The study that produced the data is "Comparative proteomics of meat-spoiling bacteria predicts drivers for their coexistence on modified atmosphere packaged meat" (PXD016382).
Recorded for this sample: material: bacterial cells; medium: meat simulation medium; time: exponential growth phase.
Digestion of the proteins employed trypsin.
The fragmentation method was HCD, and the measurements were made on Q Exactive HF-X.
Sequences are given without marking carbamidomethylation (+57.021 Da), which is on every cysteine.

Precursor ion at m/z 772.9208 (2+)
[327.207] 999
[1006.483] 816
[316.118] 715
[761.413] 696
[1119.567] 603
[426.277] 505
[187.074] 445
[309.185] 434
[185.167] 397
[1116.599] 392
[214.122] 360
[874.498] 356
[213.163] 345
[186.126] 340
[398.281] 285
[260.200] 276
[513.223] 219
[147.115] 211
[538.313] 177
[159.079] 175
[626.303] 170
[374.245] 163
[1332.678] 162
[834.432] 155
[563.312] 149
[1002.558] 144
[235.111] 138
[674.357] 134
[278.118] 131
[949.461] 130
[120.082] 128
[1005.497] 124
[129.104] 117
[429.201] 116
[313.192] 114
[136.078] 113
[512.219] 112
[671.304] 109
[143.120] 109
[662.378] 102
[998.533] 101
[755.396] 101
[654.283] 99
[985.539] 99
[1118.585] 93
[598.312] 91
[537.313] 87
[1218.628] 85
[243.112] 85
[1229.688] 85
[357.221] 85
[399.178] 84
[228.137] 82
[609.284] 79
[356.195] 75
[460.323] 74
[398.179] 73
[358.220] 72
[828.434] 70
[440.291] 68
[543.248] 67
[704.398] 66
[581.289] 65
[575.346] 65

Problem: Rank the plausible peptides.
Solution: IVNVIGN[Deamidated]GDVSTDIK
Confidence in the match: 99%

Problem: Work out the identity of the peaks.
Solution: [(147.115, "y1"), (260.200, "y2"), (563.312, "y5"), (662.378, "y6"), (834.432, "y8"), (949.461, "y9"), (1006.483, "y10"), (1119.567, "y11"), (1218.628, "y12"), (1332.678, "y13"), (213.163, "b2"), (327.207, "b3"), (426.277, "b4"), (129.104, "y1-H2O"), (357.221, "y3-H2O"), (185.167, "a2"), (398.281, "a4"), (313.192, "int. VNV")]

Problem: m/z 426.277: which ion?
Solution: At m/z 426.277: b4, corresponding to the first 4 residues (IVNV), charge 1+.